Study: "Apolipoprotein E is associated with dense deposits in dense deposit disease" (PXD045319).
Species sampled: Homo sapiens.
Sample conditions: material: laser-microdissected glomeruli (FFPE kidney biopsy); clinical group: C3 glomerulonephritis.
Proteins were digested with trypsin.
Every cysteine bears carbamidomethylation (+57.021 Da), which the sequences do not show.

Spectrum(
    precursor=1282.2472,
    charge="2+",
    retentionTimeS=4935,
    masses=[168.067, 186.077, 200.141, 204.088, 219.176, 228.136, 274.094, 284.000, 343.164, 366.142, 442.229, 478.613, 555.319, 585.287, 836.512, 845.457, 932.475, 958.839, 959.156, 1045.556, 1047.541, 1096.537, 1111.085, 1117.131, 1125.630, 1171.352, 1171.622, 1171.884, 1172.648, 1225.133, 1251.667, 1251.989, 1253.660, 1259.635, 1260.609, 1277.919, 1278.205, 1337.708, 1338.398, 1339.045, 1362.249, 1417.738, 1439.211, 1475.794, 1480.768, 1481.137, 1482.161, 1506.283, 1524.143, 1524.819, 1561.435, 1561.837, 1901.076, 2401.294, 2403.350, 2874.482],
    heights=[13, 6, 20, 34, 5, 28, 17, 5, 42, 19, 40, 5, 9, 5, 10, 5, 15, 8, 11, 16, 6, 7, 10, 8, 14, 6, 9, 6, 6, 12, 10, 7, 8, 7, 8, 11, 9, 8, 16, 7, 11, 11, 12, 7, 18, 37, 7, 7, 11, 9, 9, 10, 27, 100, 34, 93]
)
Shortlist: unknown
Neutral mass: 2562.480 Da